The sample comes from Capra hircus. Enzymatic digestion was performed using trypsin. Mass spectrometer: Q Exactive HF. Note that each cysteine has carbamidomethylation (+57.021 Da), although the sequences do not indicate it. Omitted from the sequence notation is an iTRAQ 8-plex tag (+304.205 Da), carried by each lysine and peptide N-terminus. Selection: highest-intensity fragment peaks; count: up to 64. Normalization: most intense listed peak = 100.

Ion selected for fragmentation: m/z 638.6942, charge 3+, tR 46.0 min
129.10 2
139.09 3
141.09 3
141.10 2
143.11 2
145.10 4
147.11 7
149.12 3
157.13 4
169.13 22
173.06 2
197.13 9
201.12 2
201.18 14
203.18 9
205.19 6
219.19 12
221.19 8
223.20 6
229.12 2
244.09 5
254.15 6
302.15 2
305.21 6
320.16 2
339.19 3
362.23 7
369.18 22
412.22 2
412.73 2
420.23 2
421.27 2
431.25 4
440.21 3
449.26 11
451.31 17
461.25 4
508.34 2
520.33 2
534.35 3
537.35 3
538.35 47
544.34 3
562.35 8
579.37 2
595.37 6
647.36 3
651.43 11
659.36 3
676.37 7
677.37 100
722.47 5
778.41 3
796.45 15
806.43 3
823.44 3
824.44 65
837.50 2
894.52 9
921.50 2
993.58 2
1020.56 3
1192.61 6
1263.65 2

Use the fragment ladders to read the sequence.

With m/z 638.6942 and charge 3+, the precursor has a neutral mass of 1913.061 Da.

y ions, from the C-terminus, starting at water plus a proton (19.018):
y1 451.31: +432.29 = K(+304.21)
y2 538.35: +87.04 = S
y3 651.43: +113.08 = L/I
y4 722.47: +71.04 = A
y5 837.50: +115.03 = D
y6 894.52: +57.02 = G
y7 993.58: +99.06 = V
Last y ion to whole peptide (MH+): 920.49 = unidentified residues

b ions, from the N-terminus, starting at a proton (1.007):
b1 362.23: +361.22 = G with the terminal +304.21
b2 449.26: +87.03 = S
b3 562.35: +113.09 = L/I
b4 677.37: +115.02 = D
b5 824.44: +147.07 = F
b6 921.50: +97.06 = P
b7 1020.56: +99.06 = V
b9 1192.61: +172.05 = a gap, perhaps D + G
b10 1263.65: +71.04 = A
How far from the last b ion to MH+ minus water? 632.41 = unidentified residues

So the match is GSLDFPVGDAISK, and its mass works out to 1913.072 Da. Caveat: nothing in these steps tells L from I.

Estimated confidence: 99%
Peak assignments: internal-PV-CO = 169.13, internal-GD = 173.06, internal-PV = 197.13, internal-SL = 201.12, internal-LD = 229.12, internal-GDA = 244.09, internal-PVG = 254.15, tag ion = 305.21, b1 = 362.23, internal-PVGD = 369.18, a2 = 421.27, b2-H2O = 431.25, internal-PVGDA = 440.21, b2 = 449.26, y1 = 451.31, y2-H2O = 520.33, a3 = 534.35, y2 = 538.35, b3-H2O = 544.34, b3 = 562.35, y3 = 651.43, b4-H2O = 659.36, b4 = 677.37, y4 = 722.47, a5 = 796.45, b5-H2O = 806.43, b5 = 824.44, y5 = 837.50, y6 = 894.52, b6 = 921.50, y7 = 993.58, b7 = 1020.56, b9 = 1192.61, b10 = 1263.65